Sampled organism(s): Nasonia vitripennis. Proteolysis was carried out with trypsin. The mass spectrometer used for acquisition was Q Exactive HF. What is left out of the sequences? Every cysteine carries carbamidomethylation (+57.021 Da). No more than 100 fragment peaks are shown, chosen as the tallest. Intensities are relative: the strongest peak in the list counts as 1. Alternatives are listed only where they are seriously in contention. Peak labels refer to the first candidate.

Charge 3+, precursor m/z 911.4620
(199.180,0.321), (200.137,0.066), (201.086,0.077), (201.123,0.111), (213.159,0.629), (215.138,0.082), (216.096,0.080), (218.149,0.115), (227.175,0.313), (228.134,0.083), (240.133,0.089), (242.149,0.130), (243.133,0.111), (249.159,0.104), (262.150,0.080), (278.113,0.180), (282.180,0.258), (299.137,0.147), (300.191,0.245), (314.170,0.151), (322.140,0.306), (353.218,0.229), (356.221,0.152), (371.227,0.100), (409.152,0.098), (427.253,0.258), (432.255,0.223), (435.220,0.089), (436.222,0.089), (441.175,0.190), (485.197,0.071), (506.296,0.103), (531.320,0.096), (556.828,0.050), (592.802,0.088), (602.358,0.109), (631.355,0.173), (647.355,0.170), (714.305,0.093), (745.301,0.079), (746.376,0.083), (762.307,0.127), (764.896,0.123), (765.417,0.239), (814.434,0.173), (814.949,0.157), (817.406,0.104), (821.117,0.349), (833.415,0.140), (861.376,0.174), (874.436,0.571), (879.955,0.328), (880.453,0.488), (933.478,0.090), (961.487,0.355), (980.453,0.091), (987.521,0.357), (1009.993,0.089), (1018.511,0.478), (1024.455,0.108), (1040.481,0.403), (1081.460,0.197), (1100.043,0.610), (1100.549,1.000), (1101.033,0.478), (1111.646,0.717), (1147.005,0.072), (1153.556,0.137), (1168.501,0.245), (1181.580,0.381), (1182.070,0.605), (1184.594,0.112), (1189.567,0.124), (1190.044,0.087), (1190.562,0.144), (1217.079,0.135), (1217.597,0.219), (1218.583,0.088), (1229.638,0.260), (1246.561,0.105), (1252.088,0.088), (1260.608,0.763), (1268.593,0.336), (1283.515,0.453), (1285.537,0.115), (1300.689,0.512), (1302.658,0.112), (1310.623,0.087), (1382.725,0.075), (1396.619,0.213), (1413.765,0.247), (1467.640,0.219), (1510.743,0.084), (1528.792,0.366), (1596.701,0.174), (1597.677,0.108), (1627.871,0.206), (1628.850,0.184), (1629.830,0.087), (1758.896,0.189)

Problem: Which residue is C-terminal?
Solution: Residue: lysine (K).

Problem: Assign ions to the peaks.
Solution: 200.137 is y2-H2O | 201.123 is y2-NH3 | 213.159 is b2 | 218.149 is y2 | 242.149 is int(LGA) | 282.180 is b3-H2O | 300.191 is b3 | 314.170 is int(IAE) | 322.140 is int(SAY) | 353.218 is b4-H2O | 371.227 is b4 | 409.152 is int(NYM) | 441.175 is int(YYN) | 631.355 is y5 | 746.376 is y6 | 764.896 is y14++ | 814.434 is y15++ | 817.406 is y7 | 874.436 is y8 | 879.955 is y16++ | 880.453 is y16++ isotope | 961.487 is y17++ | 987.521 is y9 | 1009.993 is y18-NH3++ | 1018.511 is y18++ | 1100.043 is y19++ | 1100.549 is y19++ isotope | 1181.580 is y20++ | 1217.079 is y21++ | 1229.638 is y11 | 1252.088 is y22-NH3++ | 1260.608 is y22++ | 1300.689 is y12 | 1413.765 is y13 | 1528.792 is y14 | 1627.871 is y15 | 1758.896 is y16

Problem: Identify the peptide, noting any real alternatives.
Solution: IVSAYYNYMVDIAEILGADREQAK (confidence 99%)
Further peaks fit a co-eluting peptide: ILEAIDSGYFYDTMGK/2 at m/z 911.93, with 227.175 is b2 | 427.253 is b4 | 436.222 is y4 | 861.376 is y7 | 1081.460 is y9 | 1168.501 is y10 | 1283.515 is y11 | 1467.640 is y13